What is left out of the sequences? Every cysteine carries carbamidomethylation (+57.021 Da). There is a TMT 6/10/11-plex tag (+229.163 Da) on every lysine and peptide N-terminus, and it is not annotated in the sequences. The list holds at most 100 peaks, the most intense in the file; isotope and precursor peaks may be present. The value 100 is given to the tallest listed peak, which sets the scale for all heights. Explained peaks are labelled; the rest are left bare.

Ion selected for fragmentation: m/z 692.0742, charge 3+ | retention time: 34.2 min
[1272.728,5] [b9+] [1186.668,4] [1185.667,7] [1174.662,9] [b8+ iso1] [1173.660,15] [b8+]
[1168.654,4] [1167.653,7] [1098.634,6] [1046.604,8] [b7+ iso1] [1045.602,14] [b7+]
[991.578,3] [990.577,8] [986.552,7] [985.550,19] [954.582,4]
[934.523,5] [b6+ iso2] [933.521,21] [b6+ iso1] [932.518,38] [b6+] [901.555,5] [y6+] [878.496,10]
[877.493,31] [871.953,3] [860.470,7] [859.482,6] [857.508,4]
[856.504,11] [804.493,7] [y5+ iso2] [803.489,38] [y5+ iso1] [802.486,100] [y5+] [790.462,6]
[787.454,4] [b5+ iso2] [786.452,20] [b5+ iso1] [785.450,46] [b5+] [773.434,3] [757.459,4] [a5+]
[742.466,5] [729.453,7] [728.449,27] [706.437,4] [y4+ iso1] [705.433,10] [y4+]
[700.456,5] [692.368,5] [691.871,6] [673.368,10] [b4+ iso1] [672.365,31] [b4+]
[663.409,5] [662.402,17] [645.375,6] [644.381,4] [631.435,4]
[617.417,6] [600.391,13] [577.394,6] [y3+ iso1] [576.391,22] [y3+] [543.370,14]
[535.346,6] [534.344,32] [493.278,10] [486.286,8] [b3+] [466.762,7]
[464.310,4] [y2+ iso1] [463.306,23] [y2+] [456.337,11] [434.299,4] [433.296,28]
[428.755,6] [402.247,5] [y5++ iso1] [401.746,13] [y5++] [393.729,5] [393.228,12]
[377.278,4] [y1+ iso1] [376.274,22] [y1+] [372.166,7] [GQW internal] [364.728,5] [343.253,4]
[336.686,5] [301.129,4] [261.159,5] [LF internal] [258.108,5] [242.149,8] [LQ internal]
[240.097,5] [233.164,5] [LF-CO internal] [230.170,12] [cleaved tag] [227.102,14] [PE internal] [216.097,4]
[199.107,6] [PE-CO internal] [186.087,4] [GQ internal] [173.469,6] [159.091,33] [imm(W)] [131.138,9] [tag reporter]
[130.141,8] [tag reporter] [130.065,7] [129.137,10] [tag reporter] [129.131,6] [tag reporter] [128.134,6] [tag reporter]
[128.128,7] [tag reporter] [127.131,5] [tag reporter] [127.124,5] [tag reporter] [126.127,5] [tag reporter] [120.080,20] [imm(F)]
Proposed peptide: AGQWLFLQVPEISK
Conf.: very strong, 99%
Modifications: only the fixed ones | Molecular formula: C93[13C]8H158N20[15N]2O24 | Intensity explained: 61% | Bonds covered: 11 of 13

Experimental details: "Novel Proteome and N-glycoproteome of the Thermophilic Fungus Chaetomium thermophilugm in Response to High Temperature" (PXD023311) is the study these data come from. Origin (species): Thermochaetoides thermophila. The proteins were cleaved with trypsin. Instrument: Q Exactive Plus, HCD.